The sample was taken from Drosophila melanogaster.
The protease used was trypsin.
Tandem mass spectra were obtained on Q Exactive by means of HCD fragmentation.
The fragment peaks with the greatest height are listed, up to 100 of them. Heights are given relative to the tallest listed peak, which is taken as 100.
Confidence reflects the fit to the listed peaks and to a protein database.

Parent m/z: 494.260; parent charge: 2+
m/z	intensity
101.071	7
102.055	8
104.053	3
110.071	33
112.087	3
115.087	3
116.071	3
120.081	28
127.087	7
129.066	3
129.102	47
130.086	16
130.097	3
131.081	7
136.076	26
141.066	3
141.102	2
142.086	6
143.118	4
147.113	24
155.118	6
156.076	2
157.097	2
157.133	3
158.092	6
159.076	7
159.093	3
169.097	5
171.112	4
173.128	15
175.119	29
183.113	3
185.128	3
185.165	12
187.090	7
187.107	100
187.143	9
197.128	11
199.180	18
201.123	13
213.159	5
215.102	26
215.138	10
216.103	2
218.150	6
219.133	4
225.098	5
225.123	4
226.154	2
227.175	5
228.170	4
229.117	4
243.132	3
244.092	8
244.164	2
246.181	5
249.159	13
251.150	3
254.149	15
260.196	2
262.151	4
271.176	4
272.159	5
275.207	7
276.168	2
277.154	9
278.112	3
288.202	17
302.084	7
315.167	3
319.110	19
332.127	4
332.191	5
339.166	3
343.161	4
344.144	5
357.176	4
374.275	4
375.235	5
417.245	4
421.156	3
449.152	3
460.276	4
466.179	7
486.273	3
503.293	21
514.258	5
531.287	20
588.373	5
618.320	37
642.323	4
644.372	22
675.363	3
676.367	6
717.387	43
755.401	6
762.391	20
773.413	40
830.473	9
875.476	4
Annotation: y1 +R = 175.119, y2 +L = 288.202, y3 +E = 417.245, y4 +N = 531.287, y5 +I = 644.372, y6 +E = 773.413, b2 +DV = 215.102, b3 +E = 344.144, y1-NH3 = 158.092, y2-NH3 = 271.176, y4-NH3 = 514.258, y6-H2O = 755.401, a2 = 187.107, int EIN-H2O = 339.166, int EIN = 357.176, imm. E = 102.055, imm. R-NH3 = 112.087
Best candidate: DVEINELR
Match confidence: high, 99%
PTMs: none | Calculated monoisotopic mass: 986.5033 Da | Backbone bonds with an ion: 6 of 7 | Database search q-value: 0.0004 | Protein: Kinesin-like kinetochore motor protein CENP-meta (cmet, Q9NCG0) | Residues: 1644-1651